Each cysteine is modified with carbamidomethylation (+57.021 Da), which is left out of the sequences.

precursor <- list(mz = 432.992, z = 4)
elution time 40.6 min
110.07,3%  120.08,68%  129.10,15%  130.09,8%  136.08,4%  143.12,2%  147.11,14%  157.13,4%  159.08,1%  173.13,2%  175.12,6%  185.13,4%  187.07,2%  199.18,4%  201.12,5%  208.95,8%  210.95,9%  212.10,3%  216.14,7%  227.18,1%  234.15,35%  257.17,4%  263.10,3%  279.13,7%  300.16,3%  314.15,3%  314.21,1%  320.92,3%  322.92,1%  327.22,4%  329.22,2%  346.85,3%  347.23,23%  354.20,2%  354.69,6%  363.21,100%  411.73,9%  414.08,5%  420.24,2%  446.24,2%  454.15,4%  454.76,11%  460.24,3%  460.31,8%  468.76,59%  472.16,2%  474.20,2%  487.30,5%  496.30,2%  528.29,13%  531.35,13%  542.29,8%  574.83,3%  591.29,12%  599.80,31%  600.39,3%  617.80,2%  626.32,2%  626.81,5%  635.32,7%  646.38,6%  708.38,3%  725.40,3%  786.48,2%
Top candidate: RSLRPDPNFDALISK (near certain)
Mods: none
Monoisotopic mass: 1727.9319 Da
Explained intensity: 82%
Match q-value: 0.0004
Neutral mass: 1727.939 Da
Peak assignments:
immonium F	120.08
y1-18	129.10
y1-17	130.09
y1	147.11
internal AL-28	157.13
internal DA-28	159.08
internal SL-28	173.13
internal AL	185.13
internal DA	187.07
internal LI-28	199.18
internal SL	201.12
internal PN	212.10
y2-18	216.14
internal LI	227.18
y2	234.15
b4^2	257.17
internal FD	263.10
internal DAL	300.16
internal LIS	314.21
y3-18	329.22
y3	347.23
b6-18^2	354.20
b6-17^2	354.69
b6^2	363.21
b7^2	411.73
b8-17^2	460.24
y4	460.31
b8^2	468.76
internal DPNF	474.20
b4-17	496.30
y5	531.35
b9^2	542.29
b10-17^2	591.29
b10^2	599.80
b11-18^2	626.32
b11-17^2	626.81
b11^2	635.32
y6	646.38
b6-17	708.38
b6	725.40

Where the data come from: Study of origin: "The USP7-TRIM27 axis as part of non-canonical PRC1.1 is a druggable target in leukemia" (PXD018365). The specimen is from Homo sapiens. Sample conditions: strain: K562; genotype: expressing GFP-RING1B; treatment: vehicle (DMSO); extract: GFP-Trap pull-down. enzyme=trypsin. The instrument in this experiment was Q Exactive; ions were fragmented by HCD.